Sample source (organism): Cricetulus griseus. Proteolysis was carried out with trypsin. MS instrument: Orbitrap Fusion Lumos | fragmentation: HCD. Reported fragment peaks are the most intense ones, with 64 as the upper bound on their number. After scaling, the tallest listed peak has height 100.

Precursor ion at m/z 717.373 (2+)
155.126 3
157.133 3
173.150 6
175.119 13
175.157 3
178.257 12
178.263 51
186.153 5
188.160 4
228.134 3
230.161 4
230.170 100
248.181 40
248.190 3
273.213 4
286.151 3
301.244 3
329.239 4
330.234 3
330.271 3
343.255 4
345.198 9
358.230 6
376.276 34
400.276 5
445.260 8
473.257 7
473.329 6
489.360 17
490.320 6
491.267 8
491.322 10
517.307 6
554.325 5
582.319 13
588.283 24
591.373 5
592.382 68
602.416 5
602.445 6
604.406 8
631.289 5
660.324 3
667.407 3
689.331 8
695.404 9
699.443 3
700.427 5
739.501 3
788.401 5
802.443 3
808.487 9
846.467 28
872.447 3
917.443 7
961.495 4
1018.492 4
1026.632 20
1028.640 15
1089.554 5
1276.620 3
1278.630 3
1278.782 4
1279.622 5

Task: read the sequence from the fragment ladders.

A neutral mass of 1432.731 Da follows from the precursor at m/z 717.373 with charge 2+.

The y-ion series, read from the C-terminus, with a start of 19.018 (water plus a proton):
y1 175.119: +156.101 = R
y ion 517.307: +342.188 = a gap consistent with R + W
y ion 846.467: +329.160 = residues left unassigned
y ion 961.495: +115.028 = perhaps D
y ion 1089.554: +128.059 = Q
Taking the last y ion from MH+ leaves 344.18 = D with the terminal +229.16

b series, reading in from the N-terminus, initial value a proton (1.007):
b1 345.198: +344.191 = D with the terminal +229.16
b2 473.257: +128.059 = Q
b3 588.283: +115.026 = perhaps D
b4 689.331: +101.048 = T
b5 788.401: +99.070 = V
b6 917.443: +129.042 = E
b7 1018.492: +101.049 = T
Difference between MH+ less water and the last b ion: 397.24 = residues left unassigned

b 1018.492 plus y 175.119 differs from the neutral mass plus two protons by 241.14 = a gap consistent with L/I + Q

Putting the steps together: [TMT6plex]-DQ(115.026 Da)TVET(241.14 Da)R. This is not a full sequence.

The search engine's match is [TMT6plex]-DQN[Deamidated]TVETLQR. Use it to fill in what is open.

115.026: N[Deamidated], 115.027 by calculation
241.14: LQ, 241.143 by calculation
Total: 1432.736 Da calculated, 1432.731 Da from the precursor.

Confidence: confident
Explained peaks: 175.119 y1, 230.170 tag ion, 286.151 y2-NH3, 345.198 b1, 445.260 a2, 473.257 b2, 517.307 y4, 588.283 b3, 689.331 b4, 788.401 b5, 846.467 y7, 917.443 b6, 961.495 y8, 1018.492 b7, 1089.554 y9